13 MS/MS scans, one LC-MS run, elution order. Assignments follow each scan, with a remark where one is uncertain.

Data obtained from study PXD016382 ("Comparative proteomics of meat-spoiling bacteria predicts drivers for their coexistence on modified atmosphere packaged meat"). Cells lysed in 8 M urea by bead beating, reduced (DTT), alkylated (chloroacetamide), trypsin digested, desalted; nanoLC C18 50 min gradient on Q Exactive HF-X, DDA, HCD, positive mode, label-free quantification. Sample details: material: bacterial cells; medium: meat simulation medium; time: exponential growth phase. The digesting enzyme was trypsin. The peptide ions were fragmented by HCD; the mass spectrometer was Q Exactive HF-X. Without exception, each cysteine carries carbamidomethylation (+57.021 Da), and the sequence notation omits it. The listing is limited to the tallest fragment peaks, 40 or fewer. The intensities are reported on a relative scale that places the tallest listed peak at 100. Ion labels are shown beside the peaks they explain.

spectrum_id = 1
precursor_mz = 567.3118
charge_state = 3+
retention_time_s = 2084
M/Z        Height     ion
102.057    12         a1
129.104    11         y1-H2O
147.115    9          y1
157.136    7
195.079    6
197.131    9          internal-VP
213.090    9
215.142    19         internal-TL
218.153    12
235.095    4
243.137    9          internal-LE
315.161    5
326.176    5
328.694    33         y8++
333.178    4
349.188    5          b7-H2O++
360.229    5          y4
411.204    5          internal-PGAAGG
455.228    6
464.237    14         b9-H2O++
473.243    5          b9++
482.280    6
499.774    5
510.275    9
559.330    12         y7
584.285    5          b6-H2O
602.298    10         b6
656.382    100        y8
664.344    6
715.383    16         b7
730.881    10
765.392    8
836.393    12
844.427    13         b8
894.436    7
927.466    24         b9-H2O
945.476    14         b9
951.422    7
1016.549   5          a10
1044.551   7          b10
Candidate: ERGTGTLETVPGAAGGVK
Probability correct: 0.90
Mass error: +13.8 ppm
Cleavages seen: 8 of 17

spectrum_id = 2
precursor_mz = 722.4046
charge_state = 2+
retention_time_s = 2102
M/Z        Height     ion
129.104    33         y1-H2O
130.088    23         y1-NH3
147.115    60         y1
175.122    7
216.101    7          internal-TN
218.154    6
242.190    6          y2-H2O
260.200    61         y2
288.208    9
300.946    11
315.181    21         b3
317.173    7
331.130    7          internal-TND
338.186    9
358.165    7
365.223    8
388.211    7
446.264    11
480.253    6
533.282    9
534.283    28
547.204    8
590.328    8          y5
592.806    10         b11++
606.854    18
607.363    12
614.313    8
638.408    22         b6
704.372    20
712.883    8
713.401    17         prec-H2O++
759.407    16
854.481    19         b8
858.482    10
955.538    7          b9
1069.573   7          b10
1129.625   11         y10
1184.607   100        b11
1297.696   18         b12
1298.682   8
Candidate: GTRPLISETNDIK
Probability correct: 0.99
Mass error: +15.0 ppm
Cleavages seen: 7 of 12

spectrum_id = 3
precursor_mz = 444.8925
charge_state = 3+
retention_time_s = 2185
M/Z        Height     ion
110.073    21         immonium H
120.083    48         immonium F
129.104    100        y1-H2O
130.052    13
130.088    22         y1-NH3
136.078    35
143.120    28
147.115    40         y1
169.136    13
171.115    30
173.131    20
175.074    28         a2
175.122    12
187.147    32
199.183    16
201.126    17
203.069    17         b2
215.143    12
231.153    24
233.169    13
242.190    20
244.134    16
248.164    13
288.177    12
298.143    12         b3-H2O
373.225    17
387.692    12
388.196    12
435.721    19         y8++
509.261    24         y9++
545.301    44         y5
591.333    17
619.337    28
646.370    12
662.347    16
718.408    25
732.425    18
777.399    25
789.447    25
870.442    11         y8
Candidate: DSLFSTHPATEK
Probability correct: 0.90
Mass error: +14.9 ppm
Cleavages seen: 5 of 11

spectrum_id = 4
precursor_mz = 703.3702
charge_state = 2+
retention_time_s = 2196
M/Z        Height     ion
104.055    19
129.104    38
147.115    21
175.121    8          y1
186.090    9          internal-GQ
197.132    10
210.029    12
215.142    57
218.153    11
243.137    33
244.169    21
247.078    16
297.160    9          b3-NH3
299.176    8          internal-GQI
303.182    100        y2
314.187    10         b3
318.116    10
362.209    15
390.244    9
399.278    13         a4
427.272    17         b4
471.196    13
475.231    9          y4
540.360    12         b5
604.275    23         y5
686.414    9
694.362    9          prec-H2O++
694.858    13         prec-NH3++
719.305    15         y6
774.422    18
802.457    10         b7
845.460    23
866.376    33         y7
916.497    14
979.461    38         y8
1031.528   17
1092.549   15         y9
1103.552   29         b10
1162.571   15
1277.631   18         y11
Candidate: KGQILFDEGDQR
Probability correct: 0.99
Mass error: +18.6 ppm
Cleavages seen: 9 of 11
Likely also present: EIMDAANNTGAAVK (2+, m/z 702.85): y1 147.115, b2 243.137, y8 774.422, y9 845.460, y10 916.497, y11 1031.528, y12 1162.571

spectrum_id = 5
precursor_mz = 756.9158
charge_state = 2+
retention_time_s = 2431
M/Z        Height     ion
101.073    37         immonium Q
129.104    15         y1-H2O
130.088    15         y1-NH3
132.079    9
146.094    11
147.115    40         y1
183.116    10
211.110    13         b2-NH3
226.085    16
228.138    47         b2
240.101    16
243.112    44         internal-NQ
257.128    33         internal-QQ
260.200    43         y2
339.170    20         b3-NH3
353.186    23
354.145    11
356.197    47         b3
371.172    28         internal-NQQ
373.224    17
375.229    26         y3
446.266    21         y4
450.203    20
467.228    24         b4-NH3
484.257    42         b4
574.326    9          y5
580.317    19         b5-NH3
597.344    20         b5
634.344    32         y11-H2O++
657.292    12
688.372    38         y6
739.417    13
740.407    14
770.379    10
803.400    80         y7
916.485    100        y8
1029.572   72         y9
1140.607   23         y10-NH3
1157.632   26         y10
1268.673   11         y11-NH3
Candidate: INQQLLDNQADIK
Probability correct: 0.99
Mass error: +15.0 ppm
Cleavages seen: 11 of 12

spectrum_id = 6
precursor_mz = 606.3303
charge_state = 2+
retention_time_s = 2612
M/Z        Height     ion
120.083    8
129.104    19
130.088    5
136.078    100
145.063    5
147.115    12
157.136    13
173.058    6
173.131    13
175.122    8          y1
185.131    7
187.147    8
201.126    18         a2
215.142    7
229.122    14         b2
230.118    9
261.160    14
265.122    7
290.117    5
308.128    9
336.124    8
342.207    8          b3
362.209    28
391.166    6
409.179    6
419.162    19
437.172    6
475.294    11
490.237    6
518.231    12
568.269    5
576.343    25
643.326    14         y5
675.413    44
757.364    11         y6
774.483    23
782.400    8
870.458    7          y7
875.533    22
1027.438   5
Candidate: DLLLNPQENR
Probability correct: 0.90
Mass error: +12.7 ppm
Cleavages seen: 5 of 9

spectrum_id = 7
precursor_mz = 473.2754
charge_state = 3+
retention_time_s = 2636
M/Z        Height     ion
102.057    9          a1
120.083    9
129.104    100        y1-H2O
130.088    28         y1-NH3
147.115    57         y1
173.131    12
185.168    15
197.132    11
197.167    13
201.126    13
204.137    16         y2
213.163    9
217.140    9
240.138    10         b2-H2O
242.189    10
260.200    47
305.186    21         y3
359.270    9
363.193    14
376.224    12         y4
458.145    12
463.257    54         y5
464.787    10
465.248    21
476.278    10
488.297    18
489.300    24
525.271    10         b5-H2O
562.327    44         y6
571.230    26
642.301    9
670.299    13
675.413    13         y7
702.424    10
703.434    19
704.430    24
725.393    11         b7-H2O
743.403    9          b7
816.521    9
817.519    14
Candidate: EKGIDISLVSATGK
Probability correct: 0.99
Mass error: +15.5 ppm
Cleavages seen: 7 of 13

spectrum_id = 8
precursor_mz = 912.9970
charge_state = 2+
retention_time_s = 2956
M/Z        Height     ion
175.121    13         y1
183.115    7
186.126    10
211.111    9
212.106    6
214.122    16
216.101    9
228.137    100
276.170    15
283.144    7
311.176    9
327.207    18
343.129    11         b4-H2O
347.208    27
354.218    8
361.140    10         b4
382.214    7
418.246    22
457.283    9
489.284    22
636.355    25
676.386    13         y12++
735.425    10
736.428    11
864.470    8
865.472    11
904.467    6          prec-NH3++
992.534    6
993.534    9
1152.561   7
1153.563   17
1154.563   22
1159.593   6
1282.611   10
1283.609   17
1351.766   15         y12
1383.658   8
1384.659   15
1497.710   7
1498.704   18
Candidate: SGESIPTHTLIWTAGVR
Probability correct: 0.60

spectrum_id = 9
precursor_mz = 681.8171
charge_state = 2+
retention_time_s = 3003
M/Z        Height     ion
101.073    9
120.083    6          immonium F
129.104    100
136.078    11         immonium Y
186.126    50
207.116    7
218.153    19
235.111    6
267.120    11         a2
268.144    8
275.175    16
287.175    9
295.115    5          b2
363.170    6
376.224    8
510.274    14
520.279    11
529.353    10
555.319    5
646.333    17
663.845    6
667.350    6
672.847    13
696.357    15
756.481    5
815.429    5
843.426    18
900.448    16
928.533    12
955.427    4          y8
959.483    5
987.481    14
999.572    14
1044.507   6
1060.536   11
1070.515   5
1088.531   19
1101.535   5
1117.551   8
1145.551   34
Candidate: MYLNEFDATMK
Probability correct: 0.60

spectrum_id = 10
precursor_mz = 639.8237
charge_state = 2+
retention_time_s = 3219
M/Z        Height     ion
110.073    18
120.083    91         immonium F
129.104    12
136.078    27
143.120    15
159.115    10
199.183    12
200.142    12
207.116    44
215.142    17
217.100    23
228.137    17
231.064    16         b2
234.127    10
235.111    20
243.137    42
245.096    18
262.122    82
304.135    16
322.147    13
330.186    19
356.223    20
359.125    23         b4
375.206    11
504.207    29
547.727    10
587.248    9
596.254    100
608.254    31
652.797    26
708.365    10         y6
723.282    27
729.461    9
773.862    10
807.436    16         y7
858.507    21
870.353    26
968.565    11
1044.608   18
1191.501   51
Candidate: DDAGIVFDADKI
Probability correct: 0.90
Mass error: +14.8 ppm
Cleavages seen: 4 of 11

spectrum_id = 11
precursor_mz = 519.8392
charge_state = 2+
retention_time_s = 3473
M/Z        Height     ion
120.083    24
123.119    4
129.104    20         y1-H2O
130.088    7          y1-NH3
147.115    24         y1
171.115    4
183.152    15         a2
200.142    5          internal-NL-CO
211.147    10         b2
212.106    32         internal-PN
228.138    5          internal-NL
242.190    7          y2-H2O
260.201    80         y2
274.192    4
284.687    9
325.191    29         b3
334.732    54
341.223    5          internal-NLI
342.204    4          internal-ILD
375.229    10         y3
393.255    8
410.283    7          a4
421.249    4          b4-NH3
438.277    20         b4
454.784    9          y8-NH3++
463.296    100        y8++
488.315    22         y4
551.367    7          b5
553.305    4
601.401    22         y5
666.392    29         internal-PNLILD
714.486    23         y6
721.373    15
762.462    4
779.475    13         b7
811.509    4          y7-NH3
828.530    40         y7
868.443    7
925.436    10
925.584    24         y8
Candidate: IPNLILDLK
Probability correct: 0.99
Mass error: +14.8 ppm
Cleavages seen: 8 of 8

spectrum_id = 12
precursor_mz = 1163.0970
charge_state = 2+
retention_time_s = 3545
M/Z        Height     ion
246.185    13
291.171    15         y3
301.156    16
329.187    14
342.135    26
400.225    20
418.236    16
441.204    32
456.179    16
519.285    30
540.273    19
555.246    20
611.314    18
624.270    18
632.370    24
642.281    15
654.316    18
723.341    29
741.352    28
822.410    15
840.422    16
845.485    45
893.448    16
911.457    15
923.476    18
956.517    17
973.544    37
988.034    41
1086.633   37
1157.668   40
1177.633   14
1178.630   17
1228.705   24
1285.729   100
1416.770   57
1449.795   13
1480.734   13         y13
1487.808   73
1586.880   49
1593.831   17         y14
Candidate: VEDSTTVLEEQEEALTFIGSK
Probability correct: 0.60

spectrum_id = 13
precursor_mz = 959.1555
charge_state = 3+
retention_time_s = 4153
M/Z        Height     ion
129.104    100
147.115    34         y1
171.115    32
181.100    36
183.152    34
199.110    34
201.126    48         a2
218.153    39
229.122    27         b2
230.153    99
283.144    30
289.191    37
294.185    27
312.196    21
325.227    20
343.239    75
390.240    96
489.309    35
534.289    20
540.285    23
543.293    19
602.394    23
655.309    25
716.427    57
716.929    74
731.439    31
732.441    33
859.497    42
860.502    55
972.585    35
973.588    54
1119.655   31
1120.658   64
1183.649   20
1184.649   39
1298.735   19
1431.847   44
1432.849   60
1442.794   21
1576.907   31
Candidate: DISPIEDFAGNLSLEFIDYQLHNPK
Probability correct: 0.60